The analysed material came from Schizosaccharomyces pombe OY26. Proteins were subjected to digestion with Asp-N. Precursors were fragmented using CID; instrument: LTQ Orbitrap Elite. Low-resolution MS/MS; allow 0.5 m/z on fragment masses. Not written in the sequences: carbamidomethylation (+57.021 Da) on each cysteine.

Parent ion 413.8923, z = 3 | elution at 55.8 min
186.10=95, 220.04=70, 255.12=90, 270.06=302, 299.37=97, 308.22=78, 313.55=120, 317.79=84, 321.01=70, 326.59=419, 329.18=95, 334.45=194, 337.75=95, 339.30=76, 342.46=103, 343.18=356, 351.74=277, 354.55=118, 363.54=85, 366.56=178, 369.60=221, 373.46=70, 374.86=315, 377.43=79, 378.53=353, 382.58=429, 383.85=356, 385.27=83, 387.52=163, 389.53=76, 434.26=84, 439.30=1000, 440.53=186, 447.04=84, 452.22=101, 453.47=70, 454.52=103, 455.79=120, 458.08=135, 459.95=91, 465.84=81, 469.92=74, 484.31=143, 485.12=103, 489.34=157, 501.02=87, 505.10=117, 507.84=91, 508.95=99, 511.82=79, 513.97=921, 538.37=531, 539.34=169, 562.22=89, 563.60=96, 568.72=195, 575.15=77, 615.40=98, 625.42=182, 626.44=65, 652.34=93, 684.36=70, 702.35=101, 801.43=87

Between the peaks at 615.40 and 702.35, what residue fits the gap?
A gap of 86.95 fits serine (S), residue mass 87.03.

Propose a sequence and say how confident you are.
#1 NVRNMSVIAHV (99%)

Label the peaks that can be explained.
y(2) = 255.12, y(5)^2 = 270.06, b(5)-H2O^2 = 299.37, y(6)^2 = 313.55, b(6)^2 = 351.74, b(10)^3 = 374.86, y(7)^2 = 378.53, y(4) = 439.30, b(8)^2 = 458.08, b(4) = 484.31, y(9)^2 = 513.97, y(5) = 538.37, y(5) M+1 = 539.34, y(10)^2 = 563.60, b(5) = 615.40, y(6) = 625.42, y(6) M+1 = 626.44, b(6)-H2O = 684.36, b(6) = 702.35, b(7) = 801.43

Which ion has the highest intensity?
The ion observed at m/z 439.30 is y(4). It represents the last 4 residues (IAHV), charge 1+.